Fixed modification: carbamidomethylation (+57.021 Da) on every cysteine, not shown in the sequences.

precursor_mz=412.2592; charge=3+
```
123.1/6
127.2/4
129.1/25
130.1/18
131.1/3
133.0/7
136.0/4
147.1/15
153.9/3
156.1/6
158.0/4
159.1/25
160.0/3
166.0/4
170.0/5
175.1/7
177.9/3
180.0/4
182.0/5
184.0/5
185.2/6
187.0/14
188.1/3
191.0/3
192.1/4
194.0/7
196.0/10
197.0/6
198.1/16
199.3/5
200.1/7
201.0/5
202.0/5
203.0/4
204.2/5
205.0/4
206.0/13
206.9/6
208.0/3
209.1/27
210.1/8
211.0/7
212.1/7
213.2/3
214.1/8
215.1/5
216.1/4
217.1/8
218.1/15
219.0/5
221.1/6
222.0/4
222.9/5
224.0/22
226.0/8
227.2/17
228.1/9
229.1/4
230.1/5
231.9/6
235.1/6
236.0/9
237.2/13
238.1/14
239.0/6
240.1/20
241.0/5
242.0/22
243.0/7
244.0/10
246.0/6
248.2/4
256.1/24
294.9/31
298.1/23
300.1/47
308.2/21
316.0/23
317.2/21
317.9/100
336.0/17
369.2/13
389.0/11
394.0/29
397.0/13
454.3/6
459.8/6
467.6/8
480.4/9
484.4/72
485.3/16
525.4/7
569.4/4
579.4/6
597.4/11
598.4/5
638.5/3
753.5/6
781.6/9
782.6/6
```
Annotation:
147.1	y1
159.1	y3(2+)
218.1	y2
238.1	b2-H2O
256.1	b2
369.2	b3
454.3	y4
484.4	b4
485.3	b4 13C
525.4	y5
597.4	b5
598.4	b5 13C
638.5	y6
781.6	b7
782.6	b7 13C
Sequence: RVLDLLAHVAK
How sure: 99%
Molecular formula: C56H99N17O14; Monoisotopic mass: 1233.7557 Da; Precursor mass error: +0.0 ppm; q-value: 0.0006; Organism: Fusarium oxysporum

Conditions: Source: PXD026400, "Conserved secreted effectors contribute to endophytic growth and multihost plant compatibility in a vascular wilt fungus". The material is from Fusarium oxysporum f. sp. lycopersici 4287. Sample conditions: strain: 4287; extract: secreted proteins, 3 kDa cutoff concentrate, in-gel trypsin digest. Peptides were generated by digestion with trypsin. Measurements were performed with LTQ Orbitrap Elite as the instrument. Fragment masses are of low resolution, good to about 0.5 m/z.